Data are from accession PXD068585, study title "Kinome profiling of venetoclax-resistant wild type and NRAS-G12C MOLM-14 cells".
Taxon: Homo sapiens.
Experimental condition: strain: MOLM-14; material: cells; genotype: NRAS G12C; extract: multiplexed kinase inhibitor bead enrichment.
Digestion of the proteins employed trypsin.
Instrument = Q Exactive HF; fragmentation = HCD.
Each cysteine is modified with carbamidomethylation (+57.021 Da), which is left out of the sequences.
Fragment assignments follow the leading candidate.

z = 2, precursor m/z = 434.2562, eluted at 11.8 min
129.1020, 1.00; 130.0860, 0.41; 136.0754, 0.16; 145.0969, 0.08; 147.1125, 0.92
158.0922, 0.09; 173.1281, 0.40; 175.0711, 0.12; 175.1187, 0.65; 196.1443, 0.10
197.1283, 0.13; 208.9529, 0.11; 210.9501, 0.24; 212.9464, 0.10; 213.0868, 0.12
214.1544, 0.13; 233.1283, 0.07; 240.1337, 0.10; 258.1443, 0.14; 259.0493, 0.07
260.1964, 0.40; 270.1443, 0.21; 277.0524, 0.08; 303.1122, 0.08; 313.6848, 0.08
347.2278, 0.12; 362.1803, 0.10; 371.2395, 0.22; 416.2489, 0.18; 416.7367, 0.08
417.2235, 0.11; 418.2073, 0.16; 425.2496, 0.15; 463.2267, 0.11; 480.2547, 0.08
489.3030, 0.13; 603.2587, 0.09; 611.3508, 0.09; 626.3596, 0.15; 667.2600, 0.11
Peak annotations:
147.1125  y(1) +K
489.3030  y(4) +TLQ
626.3596  y(5) +H
313.6848  y(5)++
480.2547  b(4)
129.1020  y(1)-H2O
130.0860  y(1)-NH3
258.1443  y(2)-NH3
362.1803  b(3)-NH3
463.2267  b(4)-NH3
214.1544  a(2)
425.2496  precursor-H2O++
Putative peptide: QLHTLQK
Est. probability: 0.99
Modified residues: none
Molecular formula: C38H66N12O11
Mass error: +0.5 ppm
From protein: Serine/threonine-protein kinase TAO3 (TAOK3, Q9H2K8)
Protein positions: 663-669
Species: Homo sapiens
Measured neutral mass: 866.498 Da
Order not fixed by the main ion series: Q1-L2, L5-Q6